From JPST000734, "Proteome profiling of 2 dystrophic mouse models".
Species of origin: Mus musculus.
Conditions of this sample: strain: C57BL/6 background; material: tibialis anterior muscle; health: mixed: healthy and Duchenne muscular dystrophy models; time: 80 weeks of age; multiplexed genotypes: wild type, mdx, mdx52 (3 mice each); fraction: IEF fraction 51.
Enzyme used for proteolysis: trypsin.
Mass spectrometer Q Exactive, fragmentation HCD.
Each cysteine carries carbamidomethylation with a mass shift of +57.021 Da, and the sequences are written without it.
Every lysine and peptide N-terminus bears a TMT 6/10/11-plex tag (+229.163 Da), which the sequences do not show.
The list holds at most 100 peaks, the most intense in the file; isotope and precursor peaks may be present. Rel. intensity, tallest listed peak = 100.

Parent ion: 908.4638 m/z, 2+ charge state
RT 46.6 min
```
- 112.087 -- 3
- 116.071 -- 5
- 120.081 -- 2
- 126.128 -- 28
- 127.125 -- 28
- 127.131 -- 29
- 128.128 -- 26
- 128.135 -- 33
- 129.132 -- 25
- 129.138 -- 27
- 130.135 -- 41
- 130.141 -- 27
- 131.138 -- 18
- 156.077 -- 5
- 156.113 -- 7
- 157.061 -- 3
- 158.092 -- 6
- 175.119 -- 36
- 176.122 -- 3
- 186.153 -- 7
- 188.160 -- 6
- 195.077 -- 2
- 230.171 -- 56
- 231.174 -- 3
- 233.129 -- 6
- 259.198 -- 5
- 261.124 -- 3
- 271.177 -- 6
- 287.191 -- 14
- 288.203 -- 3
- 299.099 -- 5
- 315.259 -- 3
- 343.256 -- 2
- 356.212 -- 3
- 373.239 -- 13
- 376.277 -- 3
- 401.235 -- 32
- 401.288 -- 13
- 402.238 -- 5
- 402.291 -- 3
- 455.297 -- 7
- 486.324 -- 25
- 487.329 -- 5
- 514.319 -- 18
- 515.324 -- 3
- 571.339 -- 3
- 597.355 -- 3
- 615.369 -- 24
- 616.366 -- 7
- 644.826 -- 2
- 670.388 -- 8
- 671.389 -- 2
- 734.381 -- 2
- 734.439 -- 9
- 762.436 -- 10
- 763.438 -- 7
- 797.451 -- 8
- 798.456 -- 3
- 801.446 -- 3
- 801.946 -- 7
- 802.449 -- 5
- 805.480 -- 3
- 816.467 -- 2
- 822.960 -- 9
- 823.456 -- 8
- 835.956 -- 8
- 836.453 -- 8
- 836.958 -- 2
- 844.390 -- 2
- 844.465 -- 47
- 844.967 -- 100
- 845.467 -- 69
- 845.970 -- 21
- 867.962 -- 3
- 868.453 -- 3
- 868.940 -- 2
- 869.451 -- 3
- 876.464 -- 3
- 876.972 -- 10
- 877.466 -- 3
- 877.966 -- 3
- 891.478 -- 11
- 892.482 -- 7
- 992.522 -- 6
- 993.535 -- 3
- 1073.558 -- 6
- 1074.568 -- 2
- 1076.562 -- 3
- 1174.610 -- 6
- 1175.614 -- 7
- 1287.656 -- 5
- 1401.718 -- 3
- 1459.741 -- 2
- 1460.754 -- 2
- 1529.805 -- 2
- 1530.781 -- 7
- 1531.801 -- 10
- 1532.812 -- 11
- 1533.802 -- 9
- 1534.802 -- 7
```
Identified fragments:
  175.119 y1
  288.203 y2
  401.288 y3
  287.191 b1
  401.235 b2
  514.319 b3
  615.369 b4
  762.436 b5
  891.478 b6
  992.522 b7
  158.092 y1-NH3
  271.177 y2-NH3
  597.355 b4-H2O
  259.198 a1
  373.239 a2
  486.324 a3
  734.439 a5
  876.464 precursor-CH4SO^2
  112.087 R-NH3 immonium
  120.081 F immonium
  230.171 tag ion
  126.128 tag reporter
  127.125 tag reporter
  127.131 tag reporter
  128.128 tag reporter
  128.135 tag reporter
  129.132 tag reporter
  129.138 tag reporter
  130.135 tag reporter
  130.141 tag reporter
  131.138 tag reporter
  176.122 y1 isotope
  231.174 tag ion isotope
  402.238 b2 isotope
  402.291 y3 isotope
  487.329 a3 isotope
  515.324 b3 isotope
  616.366 b4 isotope
  763.438 b5 isotope
  892.482 b6 isotope
Best hit: GNITFETM[Oxidation]M[Oxidation]EILR
Estimated confidence: 0.99
Calculated monoisotopic mass: 1814.9109 Da
Error: +1.2 ppm
Bonds covered: 10 of 12
Protein match: Secernin-3 (Scrn3, Q3TMH2)
Location: 250-262
Species: Mus musculus
Observed mass: 1814.913 Da